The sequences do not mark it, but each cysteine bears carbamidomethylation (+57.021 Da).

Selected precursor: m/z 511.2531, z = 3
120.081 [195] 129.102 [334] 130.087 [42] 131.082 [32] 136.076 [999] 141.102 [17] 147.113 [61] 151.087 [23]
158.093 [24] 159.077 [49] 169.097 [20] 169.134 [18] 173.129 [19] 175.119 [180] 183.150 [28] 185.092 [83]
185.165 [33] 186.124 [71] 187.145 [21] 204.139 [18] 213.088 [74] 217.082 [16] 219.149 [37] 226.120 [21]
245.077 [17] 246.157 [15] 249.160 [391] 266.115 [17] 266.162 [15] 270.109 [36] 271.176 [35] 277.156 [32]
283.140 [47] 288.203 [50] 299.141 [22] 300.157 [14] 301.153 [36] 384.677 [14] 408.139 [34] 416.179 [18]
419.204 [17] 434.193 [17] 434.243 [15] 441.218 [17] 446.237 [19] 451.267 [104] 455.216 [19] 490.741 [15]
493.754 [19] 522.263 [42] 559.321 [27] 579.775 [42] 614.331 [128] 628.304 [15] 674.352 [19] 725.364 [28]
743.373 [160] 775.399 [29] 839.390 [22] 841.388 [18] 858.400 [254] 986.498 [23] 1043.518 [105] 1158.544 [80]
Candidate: YLPDGKDEYYIR
ID confidence: confident, 99%
Modifications: none | Precursor error: +1.3 ppm | Bonds covered: 10 of 11 | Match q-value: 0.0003 | Protein match: DUF4954 domain-containing protein (TDE_0846, Q73PF3) | Position in protein: 18-29 | Observed mass: 1530.737 Da
Peak annotations:
120.081 [195] [?] 129.102 [334] [?] 130.087 [42] [?] 131.082 [32] [?] 136.076 [999] [imm. Y] 141.102 [17] [?] 147.113 [61] [?] 151.087 [23] [?]
158.093 [24] [y1-NH3] 159.077 [49] [?] 169.097 [20] [?] 169.134 [18] [?] 173.129 [19] [?] 175.119 [180] [y1] 183.150 [28] [?] 185.092 [83] [int. PD-CO]
185.165 [33] [?] 186.124 [71] [int. GK] 187.145 [21] [?] 204.139 [18] [?] 213.088 [74] [int. PD] 217.082 [16] [int. DE-CO] 219.149 [37] [?] 226.120 [21] [?]
245.077 [17] [int. DE] 246.157 [15] [?] 249.160 [391] [a2] 266.115 [17] [?] 266.162 [15] [?] 270.109 [36] [int. PDG] 271.176 [35] [y2-NH3] 277.156 [32] [b2]
283.140 [47] [?] 288.203 [50] [y2] 299.141 [22] [?] 300.157 [14] [?] 301.153 [36] [int. DGK] 384.677 [14] [?] 408.139 [34] [int. DEY] 416.179 [18] [int. DGKD]
419.204 [17] [y10 3+] 434.193 [17] [?] 434.243 [15] [y3-NH3] 441.218 [17] [?] 446.237 [19] [?] 451.267 [104] [y3] 455.216 [19] [?] 490.741 [15] [?]
493.754 [19] [y7 2+] 522.263 [42] [y8 2+] 559.321 [27] [?] 579.775 [42] [y9 2+] 614.331 [128] [y4] 628.304 [15] [y10 2+] 674.352 [19] [b6] 725.364 [28] [y5-H2O]
743.373 [160] [y5] 775.399 [29] [?] 839.390 [22] [?] 841.388 [18] [?] 858.400 [254] [y6] 986.498 [23] [y7] 1043.518 [105] [y8] 1158.544 [80] [y9]

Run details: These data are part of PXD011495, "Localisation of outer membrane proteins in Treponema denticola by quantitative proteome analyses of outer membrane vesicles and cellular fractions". The sample derives from Treponema denticola ATCC 35405. Sample conditions: strain: ATCC 35405. The peptides result from digestion with trypsin. Fragmentation: HCD; instrument: Q Exactive.